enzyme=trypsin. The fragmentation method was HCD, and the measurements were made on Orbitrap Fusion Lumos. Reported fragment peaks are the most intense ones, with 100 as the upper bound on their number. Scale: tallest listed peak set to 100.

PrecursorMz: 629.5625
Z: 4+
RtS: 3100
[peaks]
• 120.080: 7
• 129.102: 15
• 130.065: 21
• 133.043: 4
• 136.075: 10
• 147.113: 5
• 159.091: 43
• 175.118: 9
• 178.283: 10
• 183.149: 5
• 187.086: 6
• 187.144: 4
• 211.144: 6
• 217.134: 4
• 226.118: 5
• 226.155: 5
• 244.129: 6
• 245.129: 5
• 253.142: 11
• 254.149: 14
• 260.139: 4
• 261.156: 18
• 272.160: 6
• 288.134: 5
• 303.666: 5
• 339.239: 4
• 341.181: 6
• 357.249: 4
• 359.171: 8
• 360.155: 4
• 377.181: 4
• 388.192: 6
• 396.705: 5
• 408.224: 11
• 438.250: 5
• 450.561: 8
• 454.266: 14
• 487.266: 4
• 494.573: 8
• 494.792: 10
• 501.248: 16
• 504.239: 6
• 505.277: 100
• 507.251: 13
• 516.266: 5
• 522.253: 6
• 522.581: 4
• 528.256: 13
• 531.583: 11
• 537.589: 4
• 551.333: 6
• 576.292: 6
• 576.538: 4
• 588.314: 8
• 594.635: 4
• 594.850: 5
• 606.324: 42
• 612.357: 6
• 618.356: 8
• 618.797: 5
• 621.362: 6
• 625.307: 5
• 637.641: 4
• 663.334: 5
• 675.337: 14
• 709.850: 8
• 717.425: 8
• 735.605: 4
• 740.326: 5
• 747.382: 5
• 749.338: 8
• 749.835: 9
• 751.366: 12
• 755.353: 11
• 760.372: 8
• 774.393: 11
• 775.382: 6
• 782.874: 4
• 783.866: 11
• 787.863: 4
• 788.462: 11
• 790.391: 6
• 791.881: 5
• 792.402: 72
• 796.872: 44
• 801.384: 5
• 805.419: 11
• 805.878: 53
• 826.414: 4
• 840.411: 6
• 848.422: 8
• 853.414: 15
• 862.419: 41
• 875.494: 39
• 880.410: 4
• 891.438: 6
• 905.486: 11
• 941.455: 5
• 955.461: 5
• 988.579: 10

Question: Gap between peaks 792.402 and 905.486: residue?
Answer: Gap 113.084: leucine or isoleucine (L/I), residue mass 113.084.

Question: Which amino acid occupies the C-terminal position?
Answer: Lysine, i.e. K.

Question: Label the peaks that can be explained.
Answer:
* 120.080 = imm(F)
* 129.102 = y1-H2O
* 133.043 = imm(C(cam))
* 147.113 = y1
* 159.091 = imm(W)
* 183.149 = a2
* 211.144 = b2
* 217.134 = int. PF-CO
* 226.155 = int. PK
* 244.129 = y2-NH3
* 245.129 = int. PF
* 253.142 = y4(2+)
* 260.139 = int. WT-CO
* 261.156 = y2
* 288.134 = int. WT
* 303.666 = y5(2+)
* 339.239 = b3
* 341.181 = int. PKD
* 359.171 = int. PFN
* 388.192 = y6-NH3(2+)
* 396.705 = y6(2+)
* 408.224 = y3
* 450.561 = b12(3+)
* 454.266 = b4
* 487.266 = y4-H2O
* 505.277 = y4
* 537.589 = b14(3+)
* 588.314 = y5-H2O
* 606.324 = y5
* 625.307 = prec-NH3(4+)
* 675.337 = b12(2+)
* 755.353 = b13(2+)
* 774.393 = y6-H2O
* 775.382 = y6-NH3
* 792.402 = y6
* 796.872 = b14-H2O(2+)
* 801.384 = y20(3+)
* 805.878 = b14(2+)
* 853.414 = b15-H2O(2+)
* 862.419 = b15(2+)
* 905.486 = y7
* 955.461 = b16(2+)

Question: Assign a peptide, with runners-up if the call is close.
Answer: {"LPKDEKLDGHTDC[+57.0215]TLWTPFNK": 0.99}